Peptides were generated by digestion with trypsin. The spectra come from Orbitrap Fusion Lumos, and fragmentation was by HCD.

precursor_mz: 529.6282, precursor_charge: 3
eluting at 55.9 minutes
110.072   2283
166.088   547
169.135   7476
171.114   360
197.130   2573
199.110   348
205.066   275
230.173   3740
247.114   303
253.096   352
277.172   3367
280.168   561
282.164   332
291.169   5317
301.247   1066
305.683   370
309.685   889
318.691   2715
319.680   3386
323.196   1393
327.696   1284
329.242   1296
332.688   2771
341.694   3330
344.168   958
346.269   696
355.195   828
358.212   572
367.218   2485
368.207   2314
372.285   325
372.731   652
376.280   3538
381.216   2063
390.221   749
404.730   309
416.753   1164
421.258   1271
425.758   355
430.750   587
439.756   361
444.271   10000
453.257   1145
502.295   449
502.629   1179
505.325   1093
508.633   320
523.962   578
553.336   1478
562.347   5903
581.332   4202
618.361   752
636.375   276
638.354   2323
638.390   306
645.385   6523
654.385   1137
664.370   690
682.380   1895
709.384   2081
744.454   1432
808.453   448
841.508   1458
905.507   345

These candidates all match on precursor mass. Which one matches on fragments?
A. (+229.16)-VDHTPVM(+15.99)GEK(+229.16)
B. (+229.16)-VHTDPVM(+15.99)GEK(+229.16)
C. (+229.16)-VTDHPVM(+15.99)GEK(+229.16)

Option A. b and y ions matched: 17 for A, 14 for B and 14 for C.

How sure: 0.99
Fragment matches:
110.07 → immonium H
169.14 → internal PV-CO
171.11 → internal TP-CO
197.13 → internal PV
199.11 → internal TP
205.07 → internal M(+15.99)G
230.17 → whole tag
247.11 → internal VM(+15.99)
253.10 → internal DH
282.16 → b3-H2O++
291.17 → b3++
301.25 → a1
323.20 → y4-CH4SO++
329.24 → b1
332.69 → b4-H2O++
341.69 → b4++
344.17 → internal PVM(+15.99)
355.20 → y4++
372.73 → y5-CH4SO++
376.28 → y1
381.22 → b5-H2O++
390.22 → b5++
404.73 → y5++
421.26 → y6-CH4SO++
430.75 → b6-H2O++
439.76 → b6++
444.27 → b2
453.26 → y6++
505.33 → y2
553.34 → a3
562.35 → y3
581.33 → b3
645.39 → y4-CH4SO
654.39 → a4
664.37 → b4-H2O
682.38 → b4
709.38 → y4
744.45 → y5-CH4SO
808.45 → y5
841.51 → y6-CH4SO
905.51 → y6